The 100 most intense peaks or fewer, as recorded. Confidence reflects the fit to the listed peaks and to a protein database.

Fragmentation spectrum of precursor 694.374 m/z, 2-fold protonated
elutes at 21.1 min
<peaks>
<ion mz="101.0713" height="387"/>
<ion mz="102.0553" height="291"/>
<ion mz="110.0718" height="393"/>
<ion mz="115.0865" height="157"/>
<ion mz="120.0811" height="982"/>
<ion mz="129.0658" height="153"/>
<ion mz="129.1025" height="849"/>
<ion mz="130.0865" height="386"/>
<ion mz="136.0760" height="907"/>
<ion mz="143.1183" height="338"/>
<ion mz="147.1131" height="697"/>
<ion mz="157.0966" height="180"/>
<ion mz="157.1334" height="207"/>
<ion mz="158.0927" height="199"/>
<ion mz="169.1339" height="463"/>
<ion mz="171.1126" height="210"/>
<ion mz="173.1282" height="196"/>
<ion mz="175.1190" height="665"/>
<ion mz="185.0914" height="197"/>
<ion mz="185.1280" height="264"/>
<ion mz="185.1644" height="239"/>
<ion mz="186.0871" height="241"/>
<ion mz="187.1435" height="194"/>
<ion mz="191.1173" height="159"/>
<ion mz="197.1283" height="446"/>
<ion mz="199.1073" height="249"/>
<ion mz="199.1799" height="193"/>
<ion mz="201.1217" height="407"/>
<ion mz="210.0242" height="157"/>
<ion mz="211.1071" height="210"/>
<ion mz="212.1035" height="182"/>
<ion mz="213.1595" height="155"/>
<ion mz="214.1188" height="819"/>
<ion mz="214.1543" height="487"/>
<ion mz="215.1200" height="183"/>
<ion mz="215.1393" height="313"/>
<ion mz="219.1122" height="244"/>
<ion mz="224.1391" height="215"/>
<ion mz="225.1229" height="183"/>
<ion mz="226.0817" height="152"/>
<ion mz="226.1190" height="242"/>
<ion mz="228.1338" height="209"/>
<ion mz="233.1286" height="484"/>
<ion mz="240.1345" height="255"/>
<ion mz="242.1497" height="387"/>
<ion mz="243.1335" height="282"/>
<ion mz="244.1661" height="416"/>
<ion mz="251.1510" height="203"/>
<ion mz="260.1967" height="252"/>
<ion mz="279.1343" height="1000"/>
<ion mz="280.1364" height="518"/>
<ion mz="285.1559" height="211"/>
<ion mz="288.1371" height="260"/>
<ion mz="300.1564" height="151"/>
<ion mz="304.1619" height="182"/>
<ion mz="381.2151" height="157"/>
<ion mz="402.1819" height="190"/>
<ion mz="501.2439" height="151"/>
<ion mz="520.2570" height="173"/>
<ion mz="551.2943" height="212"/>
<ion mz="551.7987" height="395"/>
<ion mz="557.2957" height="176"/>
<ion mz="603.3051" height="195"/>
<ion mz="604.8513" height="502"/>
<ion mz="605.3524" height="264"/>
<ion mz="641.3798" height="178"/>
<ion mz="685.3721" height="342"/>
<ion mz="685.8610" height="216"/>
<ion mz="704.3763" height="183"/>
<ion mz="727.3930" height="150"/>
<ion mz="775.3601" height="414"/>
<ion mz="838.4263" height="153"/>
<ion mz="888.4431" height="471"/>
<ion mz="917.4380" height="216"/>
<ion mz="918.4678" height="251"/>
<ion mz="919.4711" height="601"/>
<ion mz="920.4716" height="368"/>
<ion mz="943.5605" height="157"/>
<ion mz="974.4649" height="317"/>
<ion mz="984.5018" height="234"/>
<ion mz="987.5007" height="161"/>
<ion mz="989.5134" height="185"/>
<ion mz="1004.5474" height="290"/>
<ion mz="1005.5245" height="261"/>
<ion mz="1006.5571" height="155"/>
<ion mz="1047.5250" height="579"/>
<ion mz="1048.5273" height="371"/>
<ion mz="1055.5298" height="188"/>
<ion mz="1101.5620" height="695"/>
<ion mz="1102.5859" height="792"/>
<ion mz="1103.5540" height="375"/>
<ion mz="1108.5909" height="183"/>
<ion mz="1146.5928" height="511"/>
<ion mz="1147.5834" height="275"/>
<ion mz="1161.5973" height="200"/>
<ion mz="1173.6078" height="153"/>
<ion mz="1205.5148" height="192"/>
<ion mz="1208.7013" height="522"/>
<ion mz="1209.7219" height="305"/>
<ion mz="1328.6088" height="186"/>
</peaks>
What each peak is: y1 +R at 175.1190; y4 +DMV at 520.2570; y6 +AI at 704.3763; y8 +SQ at 919.4711; y10 +GA at 1047.5250; y11 +V at 1146.5928; b2 +QL at 242.1497; y1-NH3 at 158.0927; b2-H2O at 224.1391; b2-NH3 at 225.1229; b4-NH3 at 381.2151; a1 at 101.0713; a2 at 214.1543; parent-H2O++ at 685.3721; parent-NH3++ at 685.8610; y8 13C at 920.4716; y10 13C at 1048.5273
First choice: QLVGASQAIDMVR (very strong)
PTMs: none; Formula: C58H102N18O19S; Monoisotopic mass: 1386.7289 Da; Intensity explained: 19%; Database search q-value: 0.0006; From protein: Methylenetetrahydrofolate reductase (VC_2685, Q9KNP6); Species: Vibrio cholerae; Precursor neutral mass: 1386.733 Da

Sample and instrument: The sample is from Vibrio cholerae O1 biovar El Tor str. N16961. Conditions of this sample: strain: N16961; material: membrane fraction; fraction: gel band 10. The peptides result from digestion with trypsin. Run on Orbitrap Fusion Lumos.